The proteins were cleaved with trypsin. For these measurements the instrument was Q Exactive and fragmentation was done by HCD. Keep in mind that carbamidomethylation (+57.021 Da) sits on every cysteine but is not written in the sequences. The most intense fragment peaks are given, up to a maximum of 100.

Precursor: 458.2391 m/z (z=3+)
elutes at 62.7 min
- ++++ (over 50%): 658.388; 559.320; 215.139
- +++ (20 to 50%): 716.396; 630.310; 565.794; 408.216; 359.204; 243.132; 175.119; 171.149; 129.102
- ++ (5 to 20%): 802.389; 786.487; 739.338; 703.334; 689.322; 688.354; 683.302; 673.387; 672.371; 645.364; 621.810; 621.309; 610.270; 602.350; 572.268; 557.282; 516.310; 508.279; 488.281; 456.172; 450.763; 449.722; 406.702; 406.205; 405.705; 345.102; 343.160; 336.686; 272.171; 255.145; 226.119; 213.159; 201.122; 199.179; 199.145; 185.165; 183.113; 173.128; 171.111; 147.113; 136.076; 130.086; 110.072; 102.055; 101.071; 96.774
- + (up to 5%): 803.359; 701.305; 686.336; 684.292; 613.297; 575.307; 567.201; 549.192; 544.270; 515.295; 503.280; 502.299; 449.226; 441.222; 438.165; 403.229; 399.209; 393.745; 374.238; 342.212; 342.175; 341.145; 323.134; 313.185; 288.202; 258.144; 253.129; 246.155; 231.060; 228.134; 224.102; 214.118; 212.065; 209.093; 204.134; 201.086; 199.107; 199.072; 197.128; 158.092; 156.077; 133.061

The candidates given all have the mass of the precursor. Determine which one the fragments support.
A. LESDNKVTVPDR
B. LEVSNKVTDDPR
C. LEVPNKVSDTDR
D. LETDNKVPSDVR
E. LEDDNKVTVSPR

E = LEDDNKVTVSPR. Counting the matched b and y ions gives 4 for A, 5 for B, 4 for C, 6 for D and 12 for E.

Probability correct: 99%
Fragment ions: {"y5": 559.32, "a2": 215.14, "y6": 658.39, "y10^2+": 565.79, "y1": 175.12, "y11^2+": 630.31, "y3": 359.20, "b2": 243.13, "y11-H2O^2+ 13C": 621.81, "y2": 272.17, "y10-NH3^2+": 557.28, "y11-H2O^2+": 621.31, "y8^2+": 450.76, "Imm-E": 102.06, "y7": 786.49, "y2-NH3": 255.15, "y9^2+": 508.28, "internal VT-CO": 173.13, "internal VT": 201.12, "internal VT-H2O": 183.11, "internal DDN": 345.10, "internal DD": 231.06, "y7^2+": 393.75, "y1-NH3": 158.09, "y3-NH3": 342.18, "internal NKV": 342.21}